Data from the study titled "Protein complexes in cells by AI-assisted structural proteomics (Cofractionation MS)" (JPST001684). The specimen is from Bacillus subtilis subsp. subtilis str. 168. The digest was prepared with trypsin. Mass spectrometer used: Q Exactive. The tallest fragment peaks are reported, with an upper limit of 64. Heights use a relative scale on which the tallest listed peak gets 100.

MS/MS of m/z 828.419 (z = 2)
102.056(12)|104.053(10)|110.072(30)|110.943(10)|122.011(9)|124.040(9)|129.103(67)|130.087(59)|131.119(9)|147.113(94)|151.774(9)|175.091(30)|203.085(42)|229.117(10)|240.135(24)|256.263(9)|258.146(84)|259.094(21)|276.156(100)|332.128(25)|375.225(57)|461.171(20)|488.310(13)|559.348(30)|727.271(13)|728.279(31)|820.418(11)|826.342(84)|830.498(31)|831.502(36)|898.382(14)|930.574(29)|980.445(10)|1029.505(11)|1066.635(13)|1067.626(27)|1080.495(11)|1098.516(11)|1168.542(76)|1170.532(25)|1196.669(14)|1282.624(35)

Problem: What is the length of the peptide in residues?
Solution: 15 residues.

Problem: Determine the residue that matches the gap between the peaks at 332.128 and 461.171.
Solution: A residue mass of 129.043, that of glutamate (E), matches the observed gap of 129.043.

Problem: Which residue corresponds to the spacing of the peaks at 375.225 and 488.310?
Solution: They sit 113.085 apart, and that matches leucine or isoleucine (L/I) (residue mass 113.084).

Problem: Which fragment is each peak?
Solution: [(276.16, "y2"), (147.11, "y1"), (258.15, "y2-H2O"), (826.34, "b7"), (1168.54, "b11"), (129.10, "y1-H2O"), (130.09, "y1-NH3"), (375.23, "y3"), (203.09, "b2"), (830.50, "y8"), (175.09, "a2"), (559.35, "y5"), (110.07, "Imm-H"), (332.13, "b3"), (259.09, "internal EE"), (461.17, "b4"), (488.31, "y4"), (727.27, "b6"), (1066.64, "y10"), (102.06, "Imm-E"), (104.05, "Imm-M"), (229.12, "internal VE")]

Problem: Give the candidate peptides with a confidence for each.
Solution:
- MAEEEHVATVALVEK: 0.99

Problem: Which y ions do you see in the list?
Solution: y1, y2, y3, y4, y5, y8 and y10.

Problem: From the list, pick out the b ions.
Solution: b2, b3, b4, b6, b7 and b11.

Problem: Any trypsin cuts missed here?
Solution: No.

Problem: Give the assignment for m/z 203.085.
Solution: m/z 203.085 is assigned as b2, that is, the first 2 residues (MA), charge 1+.